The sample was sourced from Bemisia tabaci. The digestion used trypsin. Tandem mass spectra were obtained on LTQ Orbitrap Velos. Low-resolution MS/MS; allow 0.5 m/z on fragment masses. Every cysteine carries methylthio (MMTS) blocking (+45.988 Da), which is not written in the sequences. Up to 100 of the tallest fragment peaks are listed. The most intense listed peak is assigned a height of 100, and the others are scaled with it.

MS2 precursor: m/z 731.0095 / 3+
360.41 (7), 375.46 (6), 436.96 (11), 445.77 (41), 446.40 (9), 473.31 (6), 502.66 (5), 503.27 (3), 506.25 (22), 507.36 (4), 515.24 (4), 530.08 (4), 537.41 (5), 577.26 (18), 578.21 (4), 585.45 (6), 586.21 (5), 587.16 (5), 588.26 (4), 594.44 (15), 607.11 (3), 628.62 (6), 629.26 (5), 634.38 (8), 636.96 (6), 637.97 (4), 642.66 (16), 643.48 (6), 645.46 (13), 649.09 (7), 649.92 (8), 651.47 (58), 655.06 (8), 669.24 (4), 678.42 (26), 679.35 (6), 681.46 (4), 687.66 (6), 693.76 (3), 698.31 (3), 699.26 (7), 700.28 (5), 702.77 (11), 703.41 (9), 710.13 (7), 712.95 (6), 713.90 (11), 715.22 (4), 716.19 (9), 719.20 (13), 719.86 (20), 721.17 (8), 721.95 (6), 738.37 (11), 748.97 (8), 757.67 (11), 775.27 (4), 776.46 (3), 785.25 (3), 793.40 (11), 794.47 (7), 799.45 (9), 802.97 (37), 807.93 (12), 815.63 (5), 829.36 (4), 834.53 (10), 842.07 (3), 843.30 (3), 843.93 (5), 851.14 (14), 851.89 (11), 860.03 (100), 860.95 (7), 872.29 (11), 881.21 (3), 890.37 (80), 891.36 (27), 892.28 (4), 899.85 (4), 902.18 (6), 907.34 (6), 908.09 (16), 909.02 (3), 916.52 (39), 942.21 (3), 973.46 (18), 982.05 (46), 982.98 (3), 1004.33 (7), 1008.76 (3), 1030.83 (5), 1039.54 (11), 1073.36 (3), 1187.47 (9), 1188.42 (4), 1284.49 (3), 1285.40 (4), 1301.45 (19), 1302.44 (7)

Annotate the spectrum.
506.25 y4; 577.26 y5; 678.42 y6; 793.40 y7; 890.37 y8; 445.77 y8(2+); 502.66 y9(2+); 645.46 y11(2+); 702.77 y12(2+); 738.37 y13(2+); 802.97 y14(2+); 860.03 y15(2+); 916.52 y16(2+); 982.05 y17(2+); 655.06 y17(3+); 1039.54 y18(2+); 473.31 b4; 716.19 b6; 1187.47 b10; 594.44 b10(2+); 1301.45 b11; 651.47 b11(2+); 757.67 b13(2+); 807.93 b14(2+); 843.30 b15(2+); 872.29 y8-H2O; 698.31 b6-H2O; 699.26 b6-NH3; 834.53 b15-H2O(2+); 507.36 y4 M+1; 578.21 y5 M+1; 679.35 y6 M+1; 891.36 y8 M+1; 1188.42 b10 M+1; 1302.44 b11 M+1

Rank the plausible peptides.
LDMLNEADRENPDTAMTVR
Est. probability: 99%

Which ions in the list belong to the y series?
y4, y5, y6, y7, y8, y9, y11, y12, y13, y14, y15, y16, y17 and y18.

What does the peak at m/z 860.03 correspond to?
The identity of the m/z 860.03 peak is y15(2+): the last 15 residues (NEADRENPDTAMTVR), charge 2+.

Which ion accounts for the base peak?
m/z: 860.03 | Ion: y15(2+) | Description: the last 15 residues (NEADRENPDTAMTVR), charge 2+